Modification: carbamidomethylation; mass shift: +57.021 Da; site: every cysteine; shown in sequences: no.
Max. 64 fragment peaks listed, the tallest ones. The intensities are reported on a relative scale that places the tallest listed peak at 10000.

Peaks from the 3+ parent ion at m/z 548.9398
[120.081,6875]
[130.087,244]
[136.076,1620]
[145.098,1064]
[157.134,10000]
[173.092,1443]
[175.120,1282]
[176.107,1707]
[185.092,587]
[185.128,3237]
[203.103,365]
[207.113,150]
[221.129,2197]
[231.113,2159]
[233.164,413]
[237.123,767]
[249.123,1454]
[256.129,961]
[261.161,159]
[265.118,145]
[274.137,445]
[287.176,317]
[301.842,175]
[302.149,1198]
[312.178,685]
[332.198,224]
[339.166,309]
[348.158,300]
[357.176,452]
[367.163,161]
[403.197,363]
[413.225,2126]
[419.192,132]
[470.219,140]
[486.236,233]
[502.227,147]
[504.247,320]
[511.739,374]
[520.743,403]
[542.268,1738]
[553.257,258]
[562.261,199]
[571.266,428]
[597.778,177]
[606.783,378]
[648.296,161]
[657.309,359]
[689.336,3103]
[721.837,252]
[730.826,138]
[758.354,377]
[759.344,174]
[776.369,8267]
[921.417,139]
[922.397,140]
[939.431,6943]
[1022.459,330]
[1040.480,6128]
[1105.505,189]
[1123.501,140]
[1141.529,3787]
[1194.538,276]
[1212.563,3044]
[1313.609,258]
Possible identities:
  ALFTATTYSFETHR: high, 99%
Formula: C75H109N19O23; Calculated mass: 1643.7944 Da; Precursor error: +1.9 ppm; Backbone bonds with an ion: 12 of 13; Protein's organism: Sordaria macrospora; Observed mass: 1643.798 Da; Residues whose order the peaks leave open: A1-L2
What each peak is:
  120.081 immonium F
  136.076 immonium Y
  145.098 int(TA-CO)
  157.134 a2
  173.092 int(TA)
  175.120 y1
  185.092 int(TT-H2O)
  185.128 b2
  203.103 int(TT)
  207.113 y3 2+
  221.129 int(FT-CO)
  231.113 int(FT-H2O)
  233.164 int(LF-CO)
  237.123 int(TY-CO)
  249.123 int(FT)
  261.161 int(LF)
  265.118 int(TY)
  312.178 y2
  332.198 b3
  413.225 y3
  470.219 y7 2+
  511.739 y8-H2O 2+
  520.743 y8 2+
  542.268 y4
  562.261 y9-H2O 2+
  571.266 y9 2+
  597.778 y10-H2O 2+
  606.783 y10 2+
  657.309 y11 2+
  689.336 y5
  721.837 y12-H2O 2+
  758.354 y6-H2O
  759.344 y6-NH3
  776.369 y6
  921.417 y7-H2O
  922.397 y7-NH3
  939.431 y7
  1022.459 y8-H2O
  1040.480 y8
  1141.529 y9
  1212.563 y10
  1313.609 y11

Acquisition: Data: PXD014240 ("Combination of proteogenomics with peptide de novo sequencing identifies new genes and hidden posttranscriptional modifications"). Organism(s): Sordaria macrospora. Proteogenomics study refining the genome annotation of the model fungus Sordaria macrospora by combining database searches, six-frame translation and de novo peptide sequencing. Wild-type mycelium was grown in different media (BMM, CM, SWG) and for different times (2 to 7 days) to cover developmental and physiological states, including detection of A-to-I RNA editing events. Recorded for this sample: strain: R19027 (wild type); genotype: wild type; genome: PRJNA391581; material: mycelium; time: 7 days; medium: BMM liquid medium; method: trypsin digestion, pH 8. Enzyme: trypsin.